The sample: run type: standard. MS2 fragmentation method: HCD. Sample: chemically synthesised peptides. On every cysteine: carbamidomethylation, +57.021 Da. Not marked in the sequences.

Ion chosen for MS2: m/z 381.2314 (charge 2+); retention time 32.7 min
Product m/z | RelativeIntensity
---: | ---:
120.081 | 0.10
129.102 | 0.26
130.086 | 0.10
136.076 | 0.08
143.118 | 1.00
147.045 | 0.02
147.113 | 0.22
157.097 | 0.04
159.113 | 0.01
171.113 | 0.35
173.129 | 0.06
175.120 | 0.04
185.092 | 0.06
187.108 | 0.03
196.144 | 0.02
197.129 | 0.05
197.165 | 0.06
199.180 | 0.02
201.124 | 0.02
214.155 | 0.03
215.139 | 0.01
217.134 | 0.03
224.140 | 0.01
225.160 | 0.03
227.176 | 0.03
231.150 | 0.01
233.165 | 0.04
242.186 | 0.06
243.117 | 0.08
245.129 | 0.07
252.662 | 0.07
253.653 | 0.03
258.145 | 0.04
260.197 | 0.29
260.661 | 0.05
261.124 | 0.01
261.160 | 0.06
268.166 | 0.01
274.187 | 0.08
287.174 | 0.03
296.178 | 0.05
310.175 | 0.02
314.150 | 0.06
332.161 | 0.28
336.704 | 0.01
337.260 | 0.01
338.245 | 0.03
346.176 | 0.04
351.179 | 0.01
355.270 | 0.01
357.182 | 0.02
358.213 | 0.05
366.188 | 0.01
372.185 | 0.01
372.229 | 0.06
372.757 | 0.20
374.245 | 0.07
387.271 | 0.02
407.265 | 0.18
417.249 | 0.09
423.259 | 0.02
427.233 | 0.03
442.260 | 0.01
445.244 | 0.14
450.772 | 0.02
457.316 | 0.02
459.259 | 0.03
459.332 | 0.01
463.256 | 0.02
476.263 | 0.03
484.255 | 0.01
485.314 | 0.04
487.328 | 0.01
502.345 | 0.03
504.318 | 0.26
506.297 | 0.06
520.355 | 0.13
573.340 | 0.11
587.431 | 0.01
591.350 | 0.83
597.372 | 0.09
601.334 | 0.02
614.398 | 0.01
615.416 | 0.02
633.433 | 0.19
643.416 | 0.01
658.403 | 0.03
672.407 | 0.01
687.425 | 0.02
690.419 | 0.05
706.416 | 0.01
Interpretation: AVSPFLK (confidence 99%)
Mods: none
Elemental formula: C37H60N8O9
Monoisotopic mass: 760.4483 Da
Share of listed intensity explained: 69%
Bond coverage: 6 of 6
Measured neutral mass: 760.448 Da
Stretches of unproven order: none
Peak annotations:
| m/z | ion |
|---|---|
| 147.11 | y1 |
| 260.20 | y2 |
| 407.27 | y3 |
| 504.32 | y4 |
| 252.66 | y4^2 |
| 591.35 | y5 |
| 296.18 | y5^2 |
| 690.42 | y6 |
| 171.11 | b2 |
| 258.15 | b3 |
| 129.10 | y1-18 |
| 130.09 | y1-17 |
| 242.19 | y2-18 |
| 573.34 | y5-18 |
| 287.17 | y5-18^2 |
| 672.41 | y6-18 |
| 336.70 | y6-18^2 |
| 484.26 | b5-18 |
| 143.12 | a2 |
| 372.23 | parent-18^2 |
| 157.10 | int(SP-28) |
| 159.11 | int(VS-28) |
| 185.09 | int(SP) |
| 187.11 | int(VS) |
| 217.13 | int(PF-28) |
| 233.17 | int(FL-28) |
| 245.13 | int(PF) |
| 261.16 | int(FL) |
| 314.15 | int(SPF-18) |
| 332.16 | int(SPF) |
| 358.21 | int(PFL) |
| 445.24 | int(SPFL) |
| 120.08 | imm(F) |